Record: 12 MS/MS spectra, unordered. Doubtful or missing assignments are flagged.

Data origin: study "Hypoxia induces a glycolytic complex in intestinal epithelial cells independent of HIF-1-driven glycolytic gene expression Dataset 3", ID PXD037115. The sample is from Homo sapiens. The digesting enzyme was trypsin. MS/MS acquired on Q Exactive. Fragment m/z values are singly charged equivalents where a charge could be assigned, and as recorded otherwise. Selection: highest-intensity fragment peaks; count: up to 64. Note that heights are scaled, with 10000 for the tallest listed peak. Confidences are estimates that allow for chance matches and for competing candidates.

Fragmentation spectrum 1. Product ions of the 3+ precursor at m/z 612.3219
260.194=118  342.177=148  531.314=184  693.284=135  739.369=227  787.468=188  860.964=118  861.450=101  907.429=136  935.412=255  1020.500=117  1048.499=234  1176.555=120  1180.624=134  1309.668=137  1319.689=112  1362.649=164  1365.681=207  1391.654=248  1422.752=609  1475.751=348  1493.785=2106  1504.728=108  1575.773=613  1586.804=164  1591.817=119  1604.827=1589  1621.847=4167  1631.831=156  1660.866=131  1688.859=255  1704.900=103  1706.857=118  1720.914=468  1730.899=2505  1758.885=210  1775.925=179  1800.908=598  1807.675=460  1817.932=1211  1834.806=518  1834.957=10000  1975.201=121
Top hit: NVQALEIELQSQLALK + a calcium ion in place of two protons (+37.947 Da) (site open) (fairly high, 90%)
Protein match: Keratin, type I cytoskeletal 10 (KRT10, P13645)
Location: 371-386
Protein's organism: Homo sapiens
Precursor neutral mass: 1833.944 Da
Matched peaks:
m/z 260.194: y2
m/z 787.468: y7
m/z 1180.624: y10
m/z 1309.668: y11
m/z 1422.752: y12
m/z 1493.785: y13
m/z 1621.847: y14
m/z 1720.914: y15
m/z 860.964: y15++
m/z 342.177: b3
m/z 935.412: b8
m/z 1048.499: b9
m/z 1176.555: b10
m/z 1391.654: b12
m/z 1504.728: b13
m/z 1575.773: b14
m/z 1688.859: b15
m/z 1604.827: y14-NH3
m/z 1020.500: a9
m/z 1660.866: a15
m/z 1834.957: parent

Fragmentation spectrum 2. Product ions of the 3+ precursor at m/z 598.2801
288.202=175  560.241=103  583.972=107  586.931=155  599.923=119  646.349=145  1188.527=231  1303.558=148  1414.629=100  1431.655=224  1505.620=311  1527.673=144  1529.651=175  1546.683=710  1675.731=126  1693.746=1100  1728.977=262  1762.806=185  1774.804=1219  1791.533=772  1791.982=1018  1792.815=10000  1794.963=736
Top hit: VFDKDGNGYISAAELR and a potassium ion in place of a proton (+37.956 Da), position not fixed by the fragments (low, 40%) / another sequence or form (low, 60%)
Precursor neutral mass: 1791.818 Da
Matched peaks:
m/z 288.202: y2
m/z 646.349: y6
m/z 1303.558: y12
m/z 1431.655: y13
m/z 1546.683: y14
m/z 1693.746: y15
m/z 1505.620: b14
m/z 1414.629: y13-NH3
m/z 1529.651: y14-NH3
m/z 1675.731: y15-H2O
m/z 1792.815: parent

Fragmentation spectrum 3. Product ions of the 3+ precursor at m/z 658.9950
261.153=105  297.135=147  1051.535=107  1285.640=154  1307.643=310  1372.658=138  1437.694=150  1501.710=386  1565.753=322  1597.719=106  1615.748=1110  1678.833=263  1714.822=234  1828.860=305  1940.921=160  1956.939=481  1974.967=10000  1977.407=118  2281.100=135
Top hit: unassigned
Precursor neutral mass: 1973.963 Da

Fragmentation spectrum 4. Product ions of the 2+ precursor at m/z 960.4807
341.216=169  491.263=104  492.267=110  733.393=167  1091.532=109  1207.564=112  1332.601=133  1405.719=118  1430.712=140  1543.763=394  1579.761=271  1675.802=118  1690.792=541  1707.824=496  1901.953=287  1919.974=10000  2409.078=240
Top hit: VIQSSGGLSKDDIENMVK (fairly high, 90%)
Chemical formula: C80H138N22O30S
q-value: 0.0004
Protein match: Stress-70 protein, mitochondrial (HSPA9, P38646)
Location: 546-563
Protein's organism: Homo sapiens
Precursor neutral mass: 1918.947 Da
Matched peaks:
m/z 491.263: y4
m/z 733.393: y6
m/z 1091.532: y9
m/z 1405.719: y13
m/z 1579.761: y15
m/z 1707.824: y16
m/z 341.216: b3
m/z 1543.763: b15
m/z 1690.792: y16-NH3
m/z 1919.974: parent

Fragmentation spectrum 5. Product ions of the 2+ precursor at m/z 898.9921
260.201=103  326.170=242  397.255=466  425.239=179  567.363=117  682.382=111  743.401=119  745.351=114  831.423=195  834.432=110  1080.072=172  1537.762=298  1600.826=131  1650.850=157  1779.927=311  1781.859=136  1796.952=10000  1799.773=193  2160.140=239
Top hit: PVEVDKYGNIDAVHLK (fairly high, 90%)
Chemical formula: C81H129N21O25
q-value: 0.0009
Protein match: Glycine dehydrogenase (decarboxylating), mitochondrial (GLDC, P23378)
Location: 667-682
Protein's organism: Homo sapiens
Precursor neutral mass: 1795.970 Da
Matched peaks:
m/z 260.201: y2
m/z 397.255: y3
m/z 567.363: y5
m/z 682.382: y6
m/z 1600.826: y14
m/z 326.170: b3
m/z 425.239: b4
m/z 831.423: b7
m/z 1537.762: b14
m/z 1650.850: b15
m/z 1796.952: parent

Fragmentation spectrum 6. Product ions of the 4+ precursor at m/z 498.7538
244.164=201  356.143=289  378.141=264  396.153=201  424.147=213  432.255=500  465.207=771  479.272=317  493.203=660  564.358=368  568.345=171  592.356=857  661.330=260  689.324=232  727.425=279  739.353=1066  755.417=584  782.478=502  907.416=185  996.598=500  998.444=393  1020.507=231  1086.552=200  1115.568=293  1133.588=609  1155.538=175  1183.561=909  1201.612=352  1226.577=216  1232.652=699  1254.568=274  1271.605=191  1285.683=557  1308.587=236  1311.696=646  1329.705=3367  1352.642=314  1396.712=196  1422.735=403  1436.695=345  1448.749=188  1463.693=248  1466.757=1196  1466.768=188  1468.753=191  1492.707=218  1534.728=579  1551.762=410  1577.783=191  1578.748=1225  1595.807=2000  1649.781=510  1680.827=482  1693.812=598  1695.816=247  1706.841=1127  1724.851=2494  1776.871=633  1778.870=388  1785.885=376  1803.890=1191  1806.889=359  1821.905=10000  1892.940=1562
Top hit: VAPEEHPVLLTEAPLNPK, carrying a calcium ion in place of two protons (+37.947 Da) at an undetermined site (fairly high, 90%)
Precursor neutral mass: 1990.986 Da
Matched peaks:
m/z 244.164: y2
m/z 568.345: y5
m/z 907.416: y8
m/z 1020.507: y9
m/z 1133.588: y10
m/z 1232.652: y11
m/z 1329.705: y12
m/z 1466.768: y13
m/z 1595.807: y14
m/z 1724.851: y15
m/z 1821.905: y16
m/z 1892.940: y17
m/z 1115.568: y10-H2O
m/z 1311.696: y12-H2O
m/z 1448.749: y13-H2O
m/z 1577.783: y14-H2O
m/z 1706.841: y15-H2O
m/z 1803.890: y16-H2O
m/z 356.143: internal-PEE
m/z 378.141: internal-EEH-H2O
m/z 396.153: internal-EEH
m/z 493.203: internal-PEEH
m/z 689.324: internal-PEEHPV

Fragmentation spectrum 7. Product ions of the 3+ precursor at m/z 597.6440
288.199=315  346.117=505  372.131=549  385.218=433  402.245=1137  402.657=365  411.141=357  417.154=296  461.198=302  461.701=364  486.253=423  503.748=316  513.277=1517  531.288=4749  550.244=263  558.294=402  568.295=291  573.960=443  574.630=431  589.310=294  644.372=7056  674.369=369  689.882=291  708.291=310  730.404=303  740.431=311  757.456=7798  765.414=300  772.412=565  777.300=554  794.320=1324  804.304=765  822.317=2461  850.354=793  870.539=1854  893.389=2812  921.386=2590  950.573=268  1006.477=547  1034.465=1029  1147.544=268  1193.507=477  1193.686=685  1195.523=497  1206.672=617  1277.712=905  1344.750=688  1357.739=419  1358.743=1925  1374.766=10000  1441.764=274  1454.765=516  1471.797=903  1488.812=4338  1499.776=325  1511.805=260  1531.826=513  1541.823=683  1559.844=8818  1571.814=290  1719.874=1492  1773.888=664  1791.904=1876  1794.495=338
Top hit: unknown
Precursor neutral mass: 1789.910 Da

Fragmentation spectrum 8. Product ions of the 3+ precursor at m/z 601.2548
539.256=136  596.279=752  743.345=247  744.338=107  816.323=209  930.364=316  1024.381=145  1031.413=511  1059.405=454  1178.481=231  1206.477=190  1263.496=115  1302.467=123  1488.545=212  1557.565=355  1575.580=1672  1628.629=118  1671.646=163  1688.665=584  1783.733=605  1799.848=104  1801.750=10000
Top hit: LISWYDNEFGYSNR with a calcium ion in place of two protons (+37.947 Da); the site is not settled (fairly high, 90%)
Protein match: Glyceraldehyde-3-phosphate dehydrogenase (GAPDH, P04406)
Location: 310-323
Protein's organism: Homo sapiens
Precursor neutral mass: 1800.743 Da
Matched peaks:
m/z 539.256: y4
m/z 596.279: y5
m/z 743.345: y6
m/z 1302.467: y10
m/z 1488.545: y11
m/z 1575.580: y12
m/z 1688.665: y13
m/z 816.323: b6
m/z 930.364: b7
m/z 1059.405: b8
m/z 1206.477: b9
m/z 1263.496: b10
m/z 1557.565: y12-H2O
m/z 1671.646: y13-NH3
m/z 1031.413: a8
m/z 1178.481: a9
m/z 1801.750: parent

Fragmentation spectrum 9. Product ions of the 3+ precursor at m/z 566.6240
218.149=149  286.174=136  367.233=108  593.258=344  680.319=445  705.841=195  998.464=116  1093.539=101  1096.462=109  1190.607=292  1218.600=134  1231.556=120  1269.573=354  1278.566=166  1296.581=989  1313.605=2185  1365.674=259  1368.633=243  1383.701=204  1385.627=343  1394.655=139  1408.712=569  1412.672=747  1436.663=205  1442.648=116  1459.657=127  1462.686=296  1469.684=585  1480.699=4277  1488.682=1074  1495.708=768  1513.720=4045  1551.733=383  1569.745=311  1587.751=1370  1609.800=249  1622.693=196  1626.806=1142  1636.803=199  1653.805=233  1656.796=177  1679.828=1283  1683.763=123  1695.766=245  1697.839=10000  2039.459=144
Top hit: ALTVPELTQQVFDAK + a potassium ion in place of a proton (+37.956 Da) (site open) (fairly high, 90%)
Protein match: Tubulin beta chain (TUBB, P07437)
Location: 283-297
Protein's organism: Homo sapiens
Precursor neutral mass: 1696.850 Da
Matched peaks:
m/z 218.149: y2
m/z 1313.605: y11
m/z 1412.672: y12
m/z 1513.720: y13
m/z 1626.806: y14
m/z 286.174: b3
m/z 1218.600: b11
m/z 1365.674: b12
m/z 1480.699: b13
m/z 1551.733: b14
m/z 1296.581: y11-NH3
m/z 1394.655: y12-H2O
m/z 1495.708: y13-H2O
m/z 367.233: b4-H2O
m/z 1462.686: b13-H2O
m/z 1190.607: a11
m/z 1697.839: parent

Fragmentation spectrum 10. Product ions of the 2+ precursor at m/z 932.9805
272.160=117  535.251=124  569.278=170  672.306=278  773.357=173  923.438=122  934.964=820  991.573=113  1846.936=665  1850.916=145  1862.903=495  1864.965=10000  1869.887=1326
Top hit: TGFQTHTTPVLLAHGER (fairly high, 90%)
Chemical formula: C82H129N25O25
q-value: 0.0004
Protein match: 26S proteasome non-ATPase regulatory subunit 2 (PSMD2, Q13200)
Location: 863-879
Protein's organism: Homo sapiens
Precursor neutral mass: 1863.946 Da
Matched peaks:
m/z 569.278: y5
m/z 991.573: y9
m/z 535.251: b5
m/z 672.306: b6
m/z 773.357: b7
m/z 1864.965: parent

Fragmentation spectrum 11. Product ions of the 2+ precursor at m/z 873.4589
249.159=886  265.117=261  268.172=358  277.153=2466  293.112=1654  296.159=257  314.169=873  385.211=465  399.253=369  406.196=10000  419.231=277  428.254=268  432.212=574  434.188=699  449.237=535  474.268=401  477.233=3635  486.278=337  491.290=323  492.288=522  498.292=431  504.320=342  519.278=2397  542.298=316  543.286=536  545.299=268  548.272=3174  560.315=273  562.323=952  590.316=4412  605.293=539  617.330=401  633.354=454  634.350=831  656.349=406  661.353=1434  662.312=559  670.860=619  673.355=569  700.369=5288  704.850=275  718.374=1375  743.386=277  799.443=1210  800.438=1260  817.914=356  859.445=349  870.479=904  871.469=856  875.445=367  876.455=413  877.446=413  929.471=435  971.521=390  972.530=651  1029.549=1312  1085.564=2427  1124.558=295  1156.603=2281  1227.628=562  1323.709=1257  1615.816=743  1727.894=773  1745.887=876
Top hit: IYELAAGGTAVGT(-h2o)GLNTR (low, 55%) / IYELAAGGTAVGTGLNT(-h2o)R (very low, 30%) / another sequence or form (very low, 15%)
The site of the modification is ambiguous.
Protein match: Fumarate hydratase, mitochondrial (FH, P07954)
Location: 269-286
Protein's organism: Homo sapiens
Precursor neutral mass: 1744.903 Da
Matched peaks for the first candidate:
m/z 560.315: y5
m/z 700.369: y7
m/z 799.443: y8
m/z 870.479: y9
m/z 971.521: y10
m/z 1085.564: y12
m/z 543.286: y12++
m/z 1156.603: y13
m/z 1227.628: y14
m/z 670.860: y15++
m/z 277.153: b2
m/z 406.196: b3
m/z 519.278: b4
m/z 590.316: b5
m/z 661.353: b6
m/z 718.374: b7
m/z 542.298: y5-H2O
m/z 929.471: b10-H2O
m/z 249.159: a2
m/z 562.323: a5
m/z 633.354: a6
m/z 265.117: internal-YE-CO
m/z 293.112: internal-YE
m/z 296.159: internal-ELA-H2O
m/z 314.169: internal-ELA
m/z 477.233: internal-YELA

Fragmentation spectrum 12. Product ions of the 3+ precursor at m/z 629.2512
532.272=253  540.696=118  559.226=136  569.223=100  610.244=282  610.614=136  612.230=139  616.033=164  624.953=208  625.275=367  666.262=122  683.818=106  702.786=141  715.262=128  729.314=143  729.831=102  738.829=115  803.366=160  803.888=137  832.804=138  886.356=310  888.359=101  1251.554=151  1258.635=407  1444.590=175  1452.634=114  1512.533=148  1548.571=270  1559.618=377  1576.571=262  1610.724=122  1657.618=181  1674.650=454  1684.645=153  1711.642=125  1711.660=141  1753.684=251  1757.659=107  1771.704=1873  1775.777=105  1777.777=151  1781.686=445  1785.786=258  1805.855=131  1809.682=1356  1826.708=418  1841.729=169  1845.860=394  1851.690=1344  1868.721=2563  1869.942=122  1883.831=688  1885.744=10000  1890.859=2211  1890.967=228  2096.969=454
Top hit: NPDDITQEEYGEFYK + a calcium ion in place of two protons (+37.947 Da) (site open) (low, 40%) / another sequence or form (low, 60%)
Precursor neutral mass: 1884.732 Da
Matched peaks:
m/z 666.262: y10++
m/z 1444.590: y11
m/z 1559.618: y12
m/z 1674.650: y13
m/z 1771.704: y14
m/z 886.356: y14++
m/z 1576.571: b13
m/z 1657.618: y13-NH3
m/z 1753.684: y14-H2O
m/z 1885.744: parent